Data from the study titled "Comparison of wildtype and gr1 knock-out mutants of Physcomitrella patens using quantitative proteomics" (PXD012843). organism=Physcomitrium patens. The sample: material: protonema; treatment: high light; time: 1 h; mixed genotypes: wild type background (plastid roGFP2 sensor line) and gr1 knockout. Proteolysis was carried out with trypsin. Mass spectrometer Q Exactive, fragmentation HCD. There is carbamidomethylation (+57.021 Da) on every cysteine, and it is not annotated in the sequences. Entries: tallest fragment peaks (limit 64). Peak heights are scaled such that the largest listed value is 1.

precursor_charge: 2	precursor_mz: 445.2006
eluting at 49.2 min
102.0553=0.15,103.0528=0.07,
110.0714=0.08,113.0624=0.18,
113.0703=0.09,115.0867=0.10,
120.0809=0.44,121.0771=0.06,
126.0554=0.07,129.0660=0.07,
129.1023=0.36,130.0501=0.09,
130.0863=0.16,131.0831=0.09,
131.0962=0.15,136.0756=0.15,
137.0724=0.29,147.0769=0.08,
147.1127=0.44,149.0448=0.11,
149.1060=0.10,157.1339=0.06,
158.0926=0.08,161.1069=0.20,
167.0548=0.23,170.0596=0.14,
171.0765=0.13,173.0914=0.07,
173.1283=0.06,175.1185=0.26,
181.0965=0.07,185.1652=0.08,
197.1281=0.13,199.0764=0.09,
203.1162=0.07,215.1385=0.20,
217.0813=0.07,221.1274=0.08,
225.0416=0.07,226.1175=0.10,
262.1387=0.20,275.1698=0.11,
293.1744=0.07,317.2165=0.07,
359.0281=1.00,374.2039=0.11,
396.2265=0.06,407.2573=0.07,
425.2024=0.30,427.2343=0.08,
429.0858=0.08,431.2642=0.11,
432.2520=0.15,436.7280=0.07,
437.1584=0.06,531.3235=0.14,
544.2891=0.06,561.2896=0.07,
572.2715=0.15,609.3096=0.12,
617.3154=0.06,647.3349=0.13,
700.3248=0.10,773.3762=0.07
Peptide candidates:
#1 ESTFYDK (near certain)
Molecular formula: C40H56N8O15; Calculated mass: 888.3865 Da; Bond coverage: 5 of 6; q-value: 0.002; From protein: LHC-related protein (LOC112291867, A9SHE3); Taxon: Physcomitrium patens; Measured neutral mass: 888.387 Da
Peak annotations:
102.0553  a1
120.0809  imm. F
129.1023  y1-H2O
130.0863  y1-NH3
136.0756  imm. Y
147.1127  y1
217.0813  b2
262.1387  y2
425.2024  y3
572.2715  y4